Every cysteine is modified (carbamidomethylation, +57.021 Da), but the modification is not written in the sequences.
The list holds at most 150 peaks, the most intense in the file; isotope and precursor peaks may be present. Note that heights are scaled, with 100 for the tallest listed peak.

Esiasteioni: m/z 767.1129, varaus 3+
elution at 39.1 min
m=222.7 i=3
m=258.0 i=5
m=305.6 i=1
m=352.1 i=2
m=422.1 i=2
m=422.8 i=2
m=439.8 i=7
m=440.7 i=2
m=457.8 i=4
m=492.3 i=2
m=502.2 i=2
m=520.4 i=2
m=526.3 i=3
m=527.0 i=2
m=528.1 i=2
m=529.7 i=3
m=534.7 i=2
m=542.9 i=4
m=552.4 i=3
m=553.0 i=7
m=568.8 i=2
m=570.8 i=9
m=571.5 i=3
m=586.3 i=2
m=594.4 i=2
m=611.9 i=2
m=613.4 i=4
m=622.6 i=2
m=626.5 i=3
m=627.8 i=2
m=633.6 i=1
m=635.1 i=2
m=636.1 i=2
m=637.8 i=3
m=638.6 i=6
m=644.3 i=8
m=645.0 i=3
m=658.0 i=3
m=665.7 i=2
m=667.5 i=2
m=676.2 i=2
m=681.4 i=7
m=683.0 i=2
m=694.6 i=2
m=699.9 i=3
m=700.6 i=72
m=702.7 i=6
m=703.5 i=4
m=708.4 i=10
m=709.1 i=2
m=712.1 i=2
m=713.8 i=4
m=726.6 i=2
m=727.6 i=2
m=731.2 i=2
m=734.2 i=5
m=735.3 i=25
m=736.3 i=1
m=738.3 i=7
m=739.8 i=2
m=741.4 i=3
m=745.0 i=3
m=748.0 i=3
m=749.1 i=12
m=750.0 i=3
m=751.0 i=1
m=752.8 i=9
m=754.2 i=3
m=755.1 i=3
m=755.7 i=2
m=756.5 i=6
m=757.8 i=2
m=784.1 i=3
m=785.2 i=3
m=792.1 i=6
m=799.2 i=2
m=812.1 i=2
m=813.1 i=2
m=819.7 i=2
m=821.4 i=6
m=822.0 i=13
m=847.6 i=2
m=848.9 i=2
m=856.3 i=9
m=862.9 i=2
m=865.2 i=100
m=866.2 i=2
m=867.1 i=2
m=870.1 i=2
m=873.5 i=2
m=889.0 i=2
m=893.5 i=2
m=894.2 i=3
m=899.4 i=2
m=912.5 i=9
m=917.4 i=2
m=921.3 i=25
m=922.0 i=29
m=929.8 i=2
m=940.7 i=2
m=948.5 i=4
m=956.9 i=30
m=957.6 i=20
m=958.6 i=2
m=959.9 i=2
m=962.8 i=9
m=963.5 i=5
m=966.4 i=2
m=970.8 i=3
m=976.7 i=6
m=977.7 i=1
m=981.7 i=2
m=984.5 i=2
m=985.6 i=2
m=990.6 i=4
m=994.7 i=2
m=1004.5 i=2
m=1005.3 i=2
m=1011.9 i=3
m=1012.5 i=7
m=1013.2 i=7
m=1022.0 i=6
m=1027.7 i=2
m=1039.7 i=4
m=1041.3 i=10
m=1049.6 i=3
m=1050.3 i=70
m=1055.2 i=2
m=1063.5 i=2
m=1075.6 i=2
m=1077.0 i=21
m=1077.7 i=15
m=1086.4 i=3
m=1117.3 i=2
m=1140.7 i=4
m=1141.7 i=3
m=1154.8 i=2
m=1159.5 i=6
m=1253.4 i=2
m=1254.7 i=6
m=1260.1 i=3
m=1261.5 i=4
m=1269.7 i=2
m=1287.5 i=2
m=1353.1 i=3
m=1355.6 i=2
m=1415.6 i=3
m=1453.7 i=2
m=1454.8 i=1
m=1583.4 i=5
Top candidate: SIGEAISILKFTPRGASPVVEK
Match probability: 99%
Could also be: none
Modifications: none
Molecular formula: C104H175N27O31
Calculated monoisotopic mass: 2298.2947 Da
Error: +9.6 ppm
Matched intensity: 44%
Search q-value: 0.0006
Source protein: Large ribosomal subunit protein uL22 (rplV, A0A2T5IP96)
Position in protein: 33-54
Protein's organism: Trichococcus patagoniensis
Neutral mass: 2298.317 Da
Peak annotations: 570.8 y(11)++; 644.3 y(12)++; 700.6 y(20)+++; 708.4 y(13)++; 865.2 y(16)++ or b(17)++; 912.5 y(17)-H2O++; 922.0 y(17)++; 956.9 y(18)++; 962.8 b(19)++; 1039.7 y(10); 1041.3 y(20)-H2O++; 1050.3 y(20)++; 1077.0 b(21)++; 1140.7 y(11)

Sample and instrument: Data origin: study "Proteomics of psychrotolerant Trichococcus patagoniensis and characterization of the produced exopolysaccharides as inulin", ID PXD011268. Source species: Trichococcus patagoniensis. Sample conditions: strain: DSM 18806T; material: cells; treatment: growth at 0 °C; extract: French press lysate, in-gel tryptic digest; fraction: gel slice d. Enzyme used for proteolysis: trypsin. Fragmentation: CID; instrument: LTQ Orbitrap. The fragment scans are low resolution (about ±0.5 m/z).